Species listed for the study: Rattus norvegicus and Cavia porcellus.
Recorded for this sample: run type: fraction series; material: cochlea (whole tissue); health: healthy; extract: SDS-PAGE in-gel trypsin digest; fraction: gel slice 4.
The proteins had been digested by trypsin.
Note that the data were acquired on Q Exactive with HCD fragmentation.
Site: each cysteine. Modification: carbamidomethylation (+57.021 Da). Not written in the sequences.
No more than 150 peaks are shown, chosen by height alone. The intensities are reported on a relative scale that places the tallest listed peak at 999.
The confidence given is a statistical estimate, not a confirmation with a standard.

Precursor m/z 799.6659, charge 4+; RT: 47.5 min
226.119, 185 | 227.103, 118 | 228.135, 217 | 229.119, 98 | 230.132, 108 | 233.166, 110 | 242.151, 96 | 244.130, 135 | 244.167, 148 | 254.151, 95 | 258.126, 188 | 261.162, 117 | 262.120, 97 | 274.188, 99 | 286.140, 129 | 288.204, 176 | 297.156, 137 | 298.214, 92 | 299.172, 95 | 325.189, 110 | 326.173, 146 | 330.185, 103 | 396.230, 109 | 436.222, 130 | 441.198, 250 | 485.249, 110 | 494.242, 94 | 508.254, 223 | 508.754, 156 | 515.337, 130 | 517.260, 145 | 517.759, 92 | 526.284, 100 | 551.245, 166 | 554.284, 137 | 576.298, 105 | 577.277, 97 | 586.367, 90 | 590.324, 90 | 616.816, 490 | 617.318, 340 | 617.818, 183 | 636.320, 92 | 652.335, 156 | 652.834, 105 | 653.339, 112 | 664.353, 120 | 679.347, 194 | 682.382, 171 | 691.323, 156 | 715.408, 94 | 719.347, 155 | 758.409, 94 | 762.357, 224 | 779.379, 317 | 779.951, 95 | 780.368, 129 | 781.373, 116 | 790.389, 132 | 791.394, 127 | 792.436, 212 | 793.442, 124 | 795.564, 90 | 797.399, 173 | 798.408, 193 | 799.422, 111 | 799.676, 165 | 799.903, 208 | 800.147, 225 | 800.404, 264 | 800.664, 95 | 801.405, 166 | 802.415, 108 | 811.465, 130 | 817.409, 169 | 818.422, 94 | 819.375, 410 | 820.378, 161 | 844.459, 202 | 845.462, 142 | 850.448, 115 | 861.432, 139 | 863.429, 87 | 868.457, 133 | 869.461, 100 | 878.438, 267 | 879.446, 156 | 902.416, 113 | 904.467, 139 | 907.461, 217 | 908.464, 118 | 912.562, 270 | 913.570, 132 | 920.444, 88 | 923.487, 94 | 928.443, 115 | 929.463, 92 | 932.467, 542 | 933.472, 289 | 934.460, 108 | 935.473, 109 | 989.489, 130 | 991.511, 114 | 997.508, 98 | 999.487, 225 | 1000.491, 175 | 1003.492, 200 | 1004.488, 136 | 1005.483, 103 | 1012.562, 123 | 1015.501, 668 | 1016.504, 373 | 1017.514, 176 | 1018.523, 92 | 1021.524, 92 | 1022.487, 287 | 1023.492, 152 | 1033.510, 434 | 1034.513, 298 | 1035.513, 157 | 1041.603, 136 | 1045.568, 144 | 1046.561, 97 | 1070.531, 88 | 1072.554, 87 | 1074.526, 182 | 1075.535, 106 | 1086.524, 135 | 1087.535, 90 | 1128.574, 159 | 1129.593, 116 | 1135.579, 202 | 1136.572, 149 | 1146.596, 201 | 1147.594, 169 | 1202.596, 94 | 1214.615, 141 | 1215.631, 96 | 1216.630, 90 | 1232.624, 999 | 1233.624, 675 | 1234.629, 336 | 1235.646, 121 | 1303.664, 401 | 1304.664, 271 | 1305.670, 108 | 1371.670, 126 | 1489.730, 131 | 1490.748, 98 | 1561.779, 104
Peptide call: GPAAAAHDAGITIFSVGVAWAPLDDLKDMASK (prob. 99%)
Calculated monoisotopic mass: 3194.6070 Da | Mass error: +8.6 ppm | Explained intensity: 54% | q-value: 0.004 | Order taken from the database: G1-A3, A5-H7, F14-A19, M29-K32
Annotated peaks:
  1232.624 y11
  1233.624 y11 iso1
  1015.501 b12-18
  932.467 b11
  616.816 y11(2+)
  1033.510 b12
  819.375 b10
  1303.664 y12
  1016.504 b12-18 iso1
  617.318 y11(2+) iso1
  1234.629 y11 iso2
  1034.513 b12 iso1
  933.472 b11 iso1
  1022.487 y9
  1304.664 y12 iso1
  441.198 int(PLDD)
  762.357 b9
  508.254 b12-18(2+)
  907.461 y8
  228.135 int(GVA)
  792.436 y7
  1135.579 y10
  1146.596 b13
  679.347 y6
  258.126 int(AW)
  226.119 b3
  617.818 y11(2+) iso2
  1017.514 b12-18 iso2
  682.382 int(PLDDLK)
  1147.594 b13 iso1
  551.245 y5
  820.378 b10 iso1
  1128.574 b13-18
  1035.513 b12 iso2
  652.335 y12(2+)
  508.754 b12-18(2+) iso1
  691.323 b8
  1023.492 y9 iso1
  326.173 int(PLD)
  517.260 b12(2+)
  1214.615 y11-18
  904.467 a11
  554.284 int(PLDDL)
  297.156 b4
  244.130 int(KD)
  1489.730 y13
  436.222 y4
  793.442 y7 iso1
  908.464 y8 iso1
  261.162 int(IF)
  653.339 y12(2+) iso2
  233.166 int(IF-28)
  1305.670 y12 iso2
  230.132 int(AW-28)
  576.298 b7
  652.834 y12(2+) iso1
  229.119 int(LD)
  242.151 int(AGI)
  1202.596 b25(2+)
  1018.523 b12-18 iso3
  517.759 b12(2+) iso1